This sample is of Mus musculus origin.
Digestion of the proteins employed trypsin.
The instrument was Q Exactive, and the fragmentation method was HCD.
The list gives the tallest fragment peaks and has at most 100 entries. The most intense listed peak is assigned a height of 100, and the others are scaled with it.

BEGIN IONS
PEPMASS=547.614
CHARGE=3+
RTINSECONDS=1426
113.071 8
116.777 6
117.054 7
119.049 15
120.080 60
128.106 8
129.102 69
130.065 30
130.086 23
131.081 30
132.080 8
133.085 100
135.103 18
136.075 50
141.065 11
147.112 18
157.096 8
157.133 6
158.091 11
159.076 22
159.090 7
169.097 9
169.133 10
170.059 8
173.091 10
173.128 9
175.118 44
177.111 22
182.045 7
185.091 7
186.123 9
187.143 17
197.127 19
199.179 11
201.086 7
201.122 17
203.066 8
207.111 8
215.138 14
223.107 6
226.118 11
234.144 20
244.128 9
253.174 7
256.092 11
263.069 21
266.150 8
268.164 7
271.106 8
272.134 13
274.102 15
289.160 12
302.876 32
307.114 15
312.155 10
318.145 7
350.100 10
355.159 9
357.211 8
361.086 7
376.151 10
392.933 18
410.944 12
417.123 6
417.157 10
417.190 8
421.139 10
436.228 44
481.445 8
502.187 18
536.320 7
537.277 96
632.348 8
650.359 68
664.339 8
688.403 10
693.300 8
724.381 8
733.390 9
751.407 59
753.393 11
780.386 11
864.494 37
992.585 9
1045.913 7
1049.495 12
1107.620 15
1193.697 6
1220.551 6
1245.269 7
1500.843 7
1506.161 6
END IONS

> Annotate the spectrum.
120.080 is F immonium | 131.081 is a2 | 141.065 is b2-H2O | 158.091 is y1-NH3 | 159.076 is b2 | 175.118 is y1 | 256.092 is b3-H2O | 272.134 is y2-NH3 | 274.102 is b3 | 289.160 is y2 | 350.100 is internal-SDM(+15.99) | 357.211 is internal-IDK | 376.151 is internal-DM(+15.99)I | 421.139 is b4 | 436.228 is y3 | 537.277 is y4 | 632.348 is y5-H2O | 650.359 is y5 | 733.390 is y6-H2O | 751.407 is y6 | 864.494 is y7 | 992.585 is y8 | 1107.620 is y9

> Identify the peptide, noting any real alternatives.
#1 ASDM(+15.99)IDKLTLTFNR (prob. 99%)

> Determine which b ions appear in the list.
b2, b3 and b4.

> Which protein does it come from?
ATP synthase F(1) complex subunit gamma, mitochondrial (Atp5f1c, Q91VR2), residues 264 to 277.

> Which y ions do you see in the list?
y1, y2, y3, y4, y5, y6, y7, y8 and y9.